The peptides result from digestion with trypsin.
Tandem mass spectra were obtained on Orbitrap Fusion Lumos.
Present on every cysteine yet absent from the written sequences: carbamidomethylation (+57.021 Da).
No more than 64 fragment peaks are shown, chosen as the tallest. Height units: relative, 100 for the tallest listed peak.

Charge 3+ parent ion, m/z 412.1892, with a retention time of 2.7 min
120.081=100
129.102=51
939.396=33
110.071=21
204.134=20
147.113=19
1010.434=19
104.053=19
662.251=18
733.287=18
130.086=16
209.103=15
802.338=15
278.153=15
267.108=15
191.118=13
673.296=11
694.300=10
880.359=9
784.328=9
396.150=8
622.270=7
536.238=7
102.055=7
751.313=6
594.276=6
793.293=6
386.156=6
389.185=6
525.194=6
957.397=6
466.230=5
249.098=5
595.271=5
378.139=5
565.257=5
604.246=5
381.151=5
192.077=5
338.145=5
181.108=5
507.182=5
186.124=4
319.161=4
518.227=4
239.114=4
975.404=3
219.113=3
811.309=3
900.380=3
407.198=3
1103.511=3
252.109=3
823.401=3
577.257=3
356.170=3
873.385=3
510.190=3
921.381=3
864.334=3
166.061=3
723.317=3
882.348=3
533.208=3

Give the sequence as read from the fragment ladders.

Neutral mass 1233.546 Da (precursor m/z 412.1892, 3+).

We read the y series from the C-terminus, starting from water plus a proton (19.018):
y1 147.113: +128.095 = K
y2 204.134: +57.021 = G
y3 319.161: +115.027 = D
y4 466.230: +147.069 = F
y5 595.271: +129.041 = E
y ion 1103.511: +508.240 = a gap that this step does not resolve
Subtract the last y ion from the whole peptide (MH+): 131.04 = M

Together the steps give M{508.240}EFDGK, with each open stretch written as its mass.

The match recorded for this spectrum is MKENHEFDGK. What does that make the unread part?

Gap 508.240 -> KENH (508.239)
Peptide mass: 1233.545 Da (calculated).

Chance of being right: 0.99
Peak identities: 147.11 -> y1, 204.13 -> y2, 319.16 -> y3, 466.23 -> y4, 595.27 -> y5, 1103.51 -> y9, 389.19 -> b3, 129.10 -> y1-H2O, 130.09 -> y1-NH3, 186.12 -> y2-H2O, 577.26 -> y5-H2O, 957.40 -> y8-H2O, 622.27 -> b5-H2O, 751.31 -> b6-H2O, 381.15 -> internal-ENH, 510.19 -> internal-ENHE, 102.06 -> E immonium, 104.05 -> M immonium, 110.07 -> H immonium, 120.08 -> F immonium